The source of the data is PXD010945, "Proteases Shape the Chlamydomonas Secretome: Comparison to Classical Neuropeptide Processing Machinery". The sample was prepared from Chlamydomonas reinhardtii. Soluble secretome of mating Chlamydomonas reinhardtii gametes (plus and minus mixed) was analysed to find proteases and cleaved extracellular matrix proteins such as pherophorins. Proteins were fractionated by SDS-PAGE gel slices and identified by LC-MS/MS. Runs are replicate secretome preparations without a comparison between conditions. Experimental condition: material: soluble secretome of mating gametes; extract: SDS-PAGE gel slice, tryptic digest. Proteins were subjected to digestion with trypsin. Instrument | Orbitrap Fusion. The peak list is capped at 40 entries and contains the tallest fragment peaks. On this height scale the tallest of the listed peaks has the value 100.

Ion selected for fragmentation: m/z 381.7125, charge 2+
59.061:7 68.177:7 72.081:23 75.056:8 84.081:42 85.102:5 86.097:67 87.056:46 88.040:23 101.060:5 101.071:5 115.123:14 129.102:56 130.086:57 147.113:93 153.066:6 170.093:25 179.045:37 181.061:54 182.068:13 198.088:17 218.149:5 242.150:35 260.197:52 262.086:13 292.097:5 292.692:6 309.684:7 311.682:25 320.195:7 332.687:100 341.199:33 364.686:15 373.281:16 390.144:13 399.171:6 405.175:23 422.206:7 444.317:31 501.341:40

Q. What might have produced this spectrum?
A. NM[Oxidation]GAILK (confidence 0.99)

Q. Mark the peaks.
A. 84.081 (K-NH3 immonium), 86.097 (L/I immonium), 87.056 (a1), 129.102 (y1-H2O), 130.086 (y1-NH3), 147.113 (y1), 198.088 (b2-CH4SO), 242.150 (GAI internal), 260.197 (y2), 262.086 (b2), 373.281 (y3), 390.144 (b4), 444.317 (y4), 501.341 (y5)

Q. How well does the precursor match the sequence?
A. The calculated value is m/z 381.7126, and the resulting error is -0.1 ppm.